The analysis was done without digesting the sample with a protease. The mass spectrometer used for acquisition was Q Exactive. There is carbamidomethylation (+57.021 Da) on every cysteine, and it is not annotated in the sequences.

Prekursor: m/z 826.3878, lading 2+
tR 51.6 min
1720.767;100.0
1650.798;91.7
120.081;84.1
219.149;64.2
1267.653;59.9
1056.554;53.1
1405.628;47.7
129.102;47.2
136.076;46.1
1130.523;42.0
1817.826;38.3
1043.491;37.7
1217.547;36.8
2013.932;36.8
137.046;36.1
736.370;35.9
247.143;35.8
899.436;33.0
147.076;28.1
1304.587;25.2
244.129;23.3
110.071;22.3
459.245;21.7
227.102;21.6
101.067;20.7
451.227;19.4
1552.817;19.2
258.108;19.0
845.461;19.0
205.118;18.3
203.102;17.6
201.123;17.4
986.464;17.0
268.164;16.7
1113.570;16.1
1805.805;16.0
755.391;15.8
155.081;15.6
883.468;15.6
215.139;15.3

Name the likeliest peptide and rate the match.
FVTSSSGSYGGVRGGSF (0.99)

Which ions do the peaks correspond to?
Imm-F 120.081 | Imm-Y 136.076 | a2 219.149 | b2 247.143 | y8 736.370 | y9 899.436 | y10 986.464 | y11 1043.491 | y12 1130.523 | y13 1217.547 | y14 1304.587 | y15 1405.628

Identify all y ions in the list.
y8, y9, y10, y11, y12, y13, y14 and y15.